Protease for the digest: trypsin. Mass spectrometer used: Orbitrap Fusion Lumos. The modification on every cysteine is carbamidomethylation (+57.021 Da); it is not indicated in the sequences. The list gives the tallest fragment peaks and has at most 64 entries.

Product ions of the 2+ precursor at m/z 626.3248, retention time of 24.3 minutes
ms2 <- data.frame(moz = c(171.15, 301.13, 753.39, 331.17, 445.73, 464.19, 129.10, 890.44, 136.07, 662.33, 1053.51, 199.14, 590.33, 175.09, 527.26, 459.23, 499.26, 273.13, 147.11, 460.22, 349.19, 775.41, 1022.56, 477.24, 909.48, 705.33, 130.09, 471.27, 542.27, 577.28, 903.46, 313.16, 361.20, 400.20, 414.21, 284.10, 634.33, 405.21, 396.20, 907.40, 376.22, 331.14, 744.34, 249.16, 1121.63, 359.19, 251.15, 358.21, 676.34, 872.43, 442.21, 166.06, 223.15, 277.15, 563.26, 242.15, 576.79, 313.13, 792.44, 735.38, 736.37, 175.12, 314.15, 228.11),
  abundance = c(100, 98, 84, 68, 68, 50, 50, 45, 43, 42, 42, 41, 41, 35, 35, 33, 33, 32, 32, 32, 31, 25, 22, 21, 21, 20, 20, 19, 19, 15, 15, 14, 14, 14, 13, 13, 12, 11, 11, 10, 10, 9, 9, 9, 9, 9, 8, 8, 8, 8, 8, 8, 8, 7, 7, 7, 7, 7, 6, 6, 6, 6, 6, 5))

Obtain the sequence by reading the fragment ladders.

The precursor's neutral mass is 1250.635 Da, given m/z 626.3248 and charge 2+.

Starting from water plus a proton (19.018), the y series reads from the C-terminus:
y1 147.11: +128.09 = K
y ion 349.19: +202.08 = a gap consistent with A + M, or T + T
y ion 477.24: +128.05 = Q
y ion 590.33: +113.09 = L/I
y ion 753.39: +163.06 = Y
y ion 890.44: +137.05 = H
y ion 1053.51: +163.07 = Y
The whole peptide (MH+) lies 198.13 above the last y ion, matching perhaps V + V

In the b series, reading runs from the N-terminus and begins at a proton (1.007):
b2 199.14: +198.13 = perhaps V + V
b4 499.26: +300.12 = a gap consistent with H + Y, or N + W
b5 662.33: +163.07 = Y
b6 775.41: +113.08 = L/I
b7 903.46: +128.05 = Q
Remaining mass between the last b ion and MH+ - H2O: 330.17 = a gap (residues unknown)

Reading, N- to C-terminus: [198.13 Da]YHYLQ[202.08 Da]K (unresolved stretches are given as masses). Leu and Ile weigh the same, so both are written L.

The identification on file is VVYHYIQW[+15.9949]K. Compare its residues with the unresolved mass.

Gap 198.13 -> VV (198.137)
Gap 202.08 -> W[+15.9949] (202.074)
The peptide's calculated mass is 1250.645 Da.

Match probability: 90%
Annotated peaks:
m/z 171.15: a_2
m/z 301.13: YH internal
m/z 753.39: y_5
m/z 331.17: y_2-H2O
m/z 445.73: y_6(2+)
m/z 464.19: YHY internal
m/z 129.10: y_1-H2O
m/z 890.44: y_6
m/z 136.07: imm Y
m/z 662.33: b_5
m/z 1053.51: y_7
m/z 199.14: b_2
m/z 590.33: y_4
m/z 527.26: y_7(2+)
m/z 459.23: y_3-H2O
m/z 499.26: b_4
m/z 273.13: YH-CO internal
m/z 147.11: y_1
m/z 460.22: y_3-NH3
m/z 349.19: y_2
m/z 775.41: b_6
m/z 477.24: y_3
m/z 130.09: y_1-NH3
m/z 471.27: a_4
m/z 542.27: HYIQ internal
m/z 577.28: YHYI internal
m/z 903.46: b_7
m/z 400.20: VYH internal
m/z 414.21: HYI internal
m/z 634.33: a_5
m/z 405.21: YIQ internal
m/z 331.14: QW[+15.9949] internal
m/z 249.16: YI-CO internal
m/z 277.15: YI internal
m/z 563.26: VYHY internal
m/z 242.15: IQ internal
m/z 576.79: y_8(2+)
m/z 736.37: y_5-NH3